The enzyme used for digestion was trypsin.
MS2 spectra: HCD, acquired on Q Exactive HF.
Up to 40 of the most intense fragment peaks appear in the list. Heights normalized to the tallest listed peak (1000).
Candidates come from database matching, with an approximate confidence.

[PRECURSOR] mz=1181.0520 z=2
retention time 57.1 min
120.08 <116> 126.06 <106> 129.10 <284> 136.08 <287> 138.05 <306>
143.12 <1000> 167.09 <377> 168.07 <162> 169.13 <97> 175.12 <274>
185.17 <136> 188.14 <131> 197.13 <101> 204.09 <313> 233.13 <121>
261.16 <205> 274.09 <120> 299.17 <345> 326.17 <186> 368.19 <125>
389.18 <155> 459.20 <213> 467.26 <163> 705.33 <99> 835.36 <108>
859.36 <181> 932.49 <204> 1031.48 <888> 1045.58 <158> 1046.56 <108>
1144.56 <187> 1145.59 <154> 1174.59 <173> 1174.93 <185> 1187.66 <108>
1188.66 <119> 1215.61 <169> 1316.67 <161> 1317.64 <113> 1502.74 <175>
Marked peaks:
175.12: y(1)
835.36: y(6)
1031.48: y(8)
1144.56: y(9)
1215.61: y(10)
1316.67: y(11)
1502.74: y(12)
299.17: b(2)
459.20: b(3)
859.36: b(7)
143.12: a(1)
169.13: int. PV-28
197.13: int. PV
Interpretation: (cam)-IQC(cam)VDGEWTALPVC(cam)IEEER
Confidence: 0.75
Runners-up: none